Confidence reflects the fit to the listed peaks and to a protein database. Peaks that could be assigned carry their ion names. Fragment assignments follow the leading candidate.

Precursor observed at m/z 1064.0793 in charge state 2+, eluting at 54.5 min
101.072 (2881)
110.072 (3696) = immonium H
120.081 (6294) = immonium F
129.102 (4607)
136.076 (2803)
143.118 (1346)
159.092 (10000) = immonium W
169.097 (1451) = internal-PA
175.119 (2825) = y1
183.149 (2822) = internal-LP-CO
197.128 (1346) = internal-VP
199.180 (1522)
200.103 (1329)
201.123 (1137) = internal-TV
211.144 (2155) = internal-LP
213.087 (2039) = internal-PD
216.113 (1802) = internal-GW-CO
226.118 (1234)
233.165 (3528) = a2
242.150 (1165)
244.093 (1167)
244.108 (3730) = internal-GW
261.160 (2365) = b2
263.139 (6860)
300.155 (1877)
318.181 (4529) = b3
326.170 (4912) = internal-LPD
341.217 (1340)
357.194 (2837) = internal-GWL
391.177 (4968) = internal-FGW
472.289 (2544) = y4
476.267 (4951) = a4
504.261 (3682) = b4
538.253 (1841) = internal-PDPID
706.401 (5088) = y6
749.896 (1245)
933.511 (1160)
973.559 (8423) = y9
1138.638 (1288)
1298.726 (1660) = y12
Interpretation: IFGWLPDPIDPAVPHPTVR
Estimated probability: 90%
Not ruled out: none
Chemical formula: C102H151N25O25; Bond coverage: 8 of 18; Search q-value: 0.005; Observed mass: 2126.144 Da

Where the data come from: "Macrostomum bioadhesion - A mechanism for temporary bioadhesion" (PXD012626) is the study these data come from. This sample is of Macrostomum lignano origin. The study identifies the proteins behind temporary adhesion in the flatworm Macrostomum lignano. Adhesive footprints from intact and tail-amputated worms, deglycosylated tail tissue, and lectin PNA pull-downs with blocked-lectin controls were analysed by LC-MS/MS after digestion with different proteases. Experimental condition: strain: DV1. Protease for the digest: trypsin. Instrument used: Q Exactive. Fragmentation used: HCD.